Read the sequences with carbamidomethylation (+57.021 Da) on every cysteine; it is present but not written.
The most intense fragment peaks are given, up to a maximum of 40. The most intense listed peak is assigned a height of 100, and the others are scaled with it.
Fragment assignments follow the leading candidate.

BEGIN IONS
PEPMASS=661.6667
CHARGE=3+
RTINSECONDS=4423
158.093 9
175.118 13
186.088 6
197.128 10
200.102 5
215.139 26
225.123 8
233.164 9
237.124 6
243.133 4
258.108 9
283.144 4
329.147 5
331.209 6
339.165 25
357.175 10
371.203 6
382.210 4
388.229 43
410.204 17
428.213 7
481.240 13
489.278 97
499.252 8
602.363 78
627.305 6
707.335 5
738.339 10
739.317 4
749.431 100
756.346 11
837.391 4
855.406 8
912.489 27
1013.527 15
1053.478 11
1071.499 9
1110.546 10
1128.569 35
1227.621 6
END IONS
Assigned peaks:
ion	m/z
y1-NH3+	158.093
y1+	175.118
internal-NA	186.088
internal-AQ	200.102
a2+	215.139
b2-H2O+	225.123
b2+	243.133
internal-QE	258.108
internal-AQE	329.147
y3+	331.209
b3-H2O+	339.165
b3+	357.175
y4-NH3+	371.203
y4+	388.229
b4-H2O+	410.204
b4+	428.213
b5-H2O+	481.240
y5+	489.278
b5+	499.252
y6+	602.363
b6+	627.305
b7-H2O+	738.339
b7-NH3+	739.317
y7+	749.431
b7+	756.346
b8+	855.406
y8+	912.489
y9+	1013.527
b10-H2O+	1053.478
b10+	1071.499
y10-H2O+	1110.546
y10+	1128.569
y11+	1227.621
Call: EINAAQEVDTYFITGGVR
Posterior probability: 99%
Modifications: none; Formula: C87H135N23O30; Monoisotopic mass: 1981.9745 Da; Bond coverage: 15 of 17; Observed mass: 1981.978 Da

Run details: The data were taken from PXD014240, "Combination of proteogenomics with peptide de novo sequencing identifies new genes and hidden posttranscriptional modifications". The material is from Sordaria macrospora. Conditions of this sample: strain: R19027 (wild type); genotype: wild type; genome: PRJNA391581; material: mycelium; time: 7 days; medium: BMM liquid medium; method: trypsin digestion, pH 8. For digestion, trypsin was used.